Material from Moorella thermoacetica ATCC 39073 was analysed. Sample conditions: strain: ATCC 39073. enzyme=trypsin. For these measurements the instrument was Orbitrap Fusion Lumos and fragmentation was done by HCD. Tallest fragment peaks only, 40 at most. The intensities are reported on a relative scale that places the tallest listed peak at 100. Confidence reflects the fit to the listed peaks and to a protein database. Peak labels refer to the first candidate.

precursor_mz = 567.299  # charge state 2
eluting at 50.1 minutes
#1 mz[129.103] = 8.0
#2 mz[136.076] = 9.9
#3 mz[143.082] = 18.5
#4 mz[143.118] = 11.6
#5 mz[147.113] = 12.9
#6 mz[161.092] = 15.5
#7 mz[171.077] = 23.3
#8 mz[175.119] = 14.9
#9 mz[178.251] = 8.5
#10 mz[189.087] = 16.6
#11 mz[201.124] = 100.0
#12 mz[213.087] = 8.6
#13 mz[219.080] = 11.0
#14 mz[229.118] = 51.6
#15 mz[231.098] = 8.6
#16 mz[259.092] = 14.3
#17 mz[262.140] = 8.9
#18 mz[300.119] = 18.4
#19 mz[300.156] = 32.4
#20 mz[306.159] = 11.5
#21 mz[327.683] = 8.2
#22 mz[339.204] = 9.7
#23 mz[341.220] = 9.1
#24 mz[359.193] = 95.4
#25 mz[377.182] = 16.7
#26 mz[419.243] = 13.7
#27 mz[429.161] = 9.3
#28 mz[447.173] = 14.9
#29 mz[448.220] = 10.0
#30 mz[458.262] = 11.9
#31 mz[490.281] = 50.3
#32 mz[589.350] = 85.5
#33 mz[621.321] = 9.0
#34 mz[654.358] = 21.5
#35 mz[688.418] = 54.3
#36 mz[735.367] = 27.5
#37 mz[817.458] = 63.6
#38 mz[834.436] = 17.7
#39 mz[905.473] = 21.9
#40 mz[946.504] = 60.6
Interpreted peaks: y1 = 147.11; y2 = 262.14; y3 = 359.19; y4 = 458.26; y5 = 621.32; y6 = 735.37; y7 = 834.44; y8 = 905.47; b2 = 229.12; b3 = 300.16; y1-H2O = 129.10; a2 = 201.12; VNY internal = 377.18; AVNY internal = 448.22; immonium Y = 136.08
Shortlist:
  DLAVNYVPDK (0.90)
Mods: none | Bond coverage: 8 of 9 | Neutral mass: 1132.583 Da
Further peaks fit a co-eluting peptide: STEEVVAIMR/2 at m/z 567.80, with y1 = 175.12; b2 = 189.09; y2 = 306.16; y3 = 419.24; b4 = 447.17; y4 = 490.28; y5 = 589.35; y6 = 688.42; y7 = 817.46; y8 = 946.50